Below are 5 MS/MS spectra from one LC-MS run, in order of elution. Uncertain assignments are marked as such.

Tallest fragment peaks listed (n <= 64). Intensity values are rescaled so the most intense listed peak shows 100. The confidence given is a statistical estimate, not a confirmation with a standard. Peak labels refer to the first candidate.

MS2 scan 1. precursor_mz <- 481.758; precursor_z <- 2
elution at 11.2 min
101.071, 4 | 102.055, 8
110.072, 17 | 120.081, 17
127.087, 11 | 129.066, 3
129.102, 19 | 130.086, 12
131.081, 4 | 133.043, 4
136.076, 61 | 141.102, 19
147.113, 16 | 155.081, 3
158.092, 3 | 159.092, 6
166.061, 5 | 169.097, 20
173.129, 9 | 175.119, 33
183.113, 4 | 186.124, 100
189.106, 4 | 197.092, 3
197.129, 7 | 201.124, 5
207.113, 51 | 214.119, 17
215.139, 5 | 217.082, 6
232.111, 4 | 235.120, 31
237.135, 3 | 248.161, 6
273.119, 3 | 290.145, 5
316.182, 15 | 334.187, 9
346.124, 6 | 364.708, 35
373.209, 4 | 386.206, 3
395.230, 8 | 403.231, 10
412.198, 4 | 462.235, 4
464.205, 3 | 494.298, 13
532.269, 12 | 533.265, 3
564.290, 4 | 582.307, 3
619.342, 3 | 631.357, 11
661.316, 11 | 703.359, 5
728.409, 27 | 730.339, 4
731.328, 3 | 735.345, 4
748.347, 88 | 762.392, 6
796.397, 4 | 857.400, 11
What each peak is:
mz,ion
147.113,y1 +K
248.161,y2 +T
395.230,y3 +F
494.298,y4 +V
631.357,y5 +H
316.182,y5^2+
728.409,y6 +P
364.708,y6^2+
129.102,y1-H2O
130.086,y1-NH3
207.113,a2
334.187,PHV internal
582.307,PHVFT internal
110.072,imm(H)
120.081,imm(F)
136.076,imm(Y)
Interpretation: AYPHVFTK, 95%
Elemental formula: C47H67N11O11
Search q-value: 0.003
Stretches of unproven order: A1-Y2

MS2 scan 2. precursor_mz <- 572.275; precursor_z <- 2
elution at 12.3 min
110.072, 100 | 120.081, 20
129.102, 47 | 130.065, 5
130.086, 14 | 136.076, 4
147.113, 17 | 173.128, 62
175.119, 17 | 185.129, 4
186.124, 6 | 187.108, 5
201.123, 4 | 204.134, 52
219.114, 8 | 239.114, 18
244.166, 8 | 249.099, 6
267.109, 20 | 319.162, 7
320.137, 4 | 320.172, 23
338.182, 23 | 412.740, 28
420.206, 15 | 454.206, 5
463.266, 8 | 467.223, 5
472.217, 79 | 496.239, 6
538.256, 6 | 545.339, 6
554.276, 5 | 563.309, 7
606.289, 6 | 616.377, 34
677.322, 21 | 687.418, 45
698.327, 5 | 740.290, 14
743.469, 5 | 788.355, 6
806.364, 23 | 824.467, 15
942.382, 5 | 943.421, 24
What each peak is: -
Interpretation: not identified

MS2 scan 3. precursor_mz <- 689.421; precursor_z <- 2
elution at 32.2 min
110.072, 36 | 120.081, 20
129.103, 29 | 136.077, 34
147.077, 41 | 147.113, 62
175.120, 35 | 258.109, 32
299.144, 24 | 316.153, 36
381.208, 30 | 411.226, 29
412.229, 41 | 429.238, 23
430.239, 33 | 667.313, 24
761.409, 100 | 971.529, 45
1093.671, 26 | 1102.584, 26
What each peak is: -
Interpretation: not identified

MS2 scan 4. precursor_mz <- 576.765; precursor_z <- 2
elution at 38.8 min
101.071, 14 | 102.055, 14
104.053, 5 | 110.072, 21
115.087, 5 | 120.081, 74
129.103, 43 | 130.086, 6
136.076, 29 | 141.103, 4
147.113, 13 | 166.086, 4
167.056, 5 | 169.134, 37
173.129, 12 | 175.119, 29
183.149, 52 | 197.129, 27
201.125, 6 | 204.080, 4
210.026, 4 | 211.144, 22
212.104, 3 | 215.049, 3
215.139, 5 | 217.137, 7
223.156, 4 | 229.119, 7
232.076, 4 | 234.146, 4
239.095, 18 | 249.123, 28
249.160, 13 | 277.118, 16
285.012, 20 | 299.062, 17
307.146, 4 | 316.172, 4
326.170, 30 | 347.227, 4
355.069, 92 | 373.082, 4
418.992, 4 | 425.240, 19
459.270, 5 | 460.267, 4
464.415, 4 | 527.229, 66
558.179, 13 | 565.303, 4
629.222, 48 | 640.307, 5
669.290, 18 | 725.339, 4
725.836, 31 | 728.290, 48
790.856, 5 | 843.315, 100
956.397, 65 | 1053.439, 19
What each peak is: -
Interpretation: not identified

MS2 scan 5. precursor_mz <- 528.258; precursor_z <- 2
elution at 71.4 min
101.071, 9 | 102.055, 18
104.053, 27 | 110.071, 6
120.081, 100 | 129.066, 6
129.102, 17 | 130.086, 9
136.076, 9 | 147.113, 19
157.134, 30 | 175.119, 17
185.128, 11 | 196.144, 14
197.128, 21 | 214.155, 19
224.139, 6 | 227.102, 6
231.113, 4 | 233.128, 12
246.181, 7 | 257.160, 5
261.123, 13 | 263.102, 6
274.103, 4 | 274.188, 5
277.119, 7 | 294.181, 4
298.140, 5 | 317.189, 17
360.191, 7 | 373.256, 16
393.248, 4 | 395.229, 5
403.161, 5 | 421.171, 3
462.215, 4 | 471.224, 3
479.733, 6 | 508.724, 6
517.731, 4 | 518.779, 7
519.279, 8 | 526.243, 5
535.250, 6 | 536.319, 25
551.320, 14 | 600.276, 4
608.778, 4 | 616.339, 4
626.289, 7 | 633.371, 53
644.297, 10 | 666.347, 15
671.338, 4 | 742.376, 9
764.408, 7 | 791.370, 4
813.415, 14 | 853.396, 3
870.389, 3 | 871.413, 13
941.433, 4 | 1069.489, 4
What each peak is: -
Interpretation: no reliable match

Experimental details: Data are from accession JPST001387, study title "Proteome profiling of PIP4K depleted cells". Derived from Homo sapiens. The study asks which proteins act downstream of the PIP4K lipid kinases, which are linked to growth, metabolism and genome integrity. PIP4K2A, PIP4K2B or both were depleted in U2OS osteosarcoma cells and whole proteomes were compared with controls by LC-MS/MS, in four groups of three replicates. Recorded for this sample: strain: U2OS; material: cells. Cleaved with trypsin. Mass spectrometer used: Q Exactive.